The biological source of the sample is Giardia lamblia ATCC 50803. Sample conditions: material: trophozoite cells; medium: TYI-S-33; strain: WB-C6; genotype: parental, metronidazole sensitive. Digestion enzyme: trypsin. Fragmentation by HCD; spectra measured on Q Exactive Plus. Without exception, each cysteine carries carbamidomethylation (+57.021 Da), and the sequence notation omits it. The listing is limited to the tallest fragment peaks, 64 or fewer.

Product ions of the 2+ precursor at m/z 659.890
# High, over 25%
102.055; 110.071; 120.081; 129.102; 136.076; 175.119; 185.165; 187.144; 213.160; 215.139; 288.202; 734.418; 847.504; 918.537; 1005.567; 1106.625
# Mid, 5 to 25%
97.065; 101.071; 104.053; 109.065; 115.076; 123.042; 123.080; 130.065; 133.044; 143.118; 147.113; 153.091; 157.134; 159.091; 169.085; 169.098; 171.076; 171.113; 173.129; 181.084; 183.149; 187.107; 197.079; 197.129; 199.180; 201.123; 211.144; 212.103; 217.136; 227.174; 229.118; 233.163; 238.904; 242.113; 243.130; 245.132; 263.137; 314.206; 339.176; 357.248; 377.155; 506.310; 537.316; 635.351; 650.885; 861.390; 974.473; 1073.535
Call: VLTSAIVELFAR
ID confidence: 99%
Calculated monoisotopic mass: 1317.7656 Da
Explained intensity: 54%
Backbone bonds with an ion: 8 of 11
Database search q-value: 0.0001
Organism: Giardia intestinalis
Order not shown by the fragments: V1-L2, L9-A11
Assigned peaks:
imm(F)	120.081
a2	185.165
b2	213.160
y6	734.418
y10	1106.625
y7	847.504
int LT-CO	187.144
int LT	215.139
y1	175.119
y9	1005.567
imm(E)	102.055
y8	918.537
y5	635.351
int VE-CO	201.123
int LT-H2O	197.129
b3	314.206
precursor-H2O²⁺	650.885
y4	506.310
int VE	229.118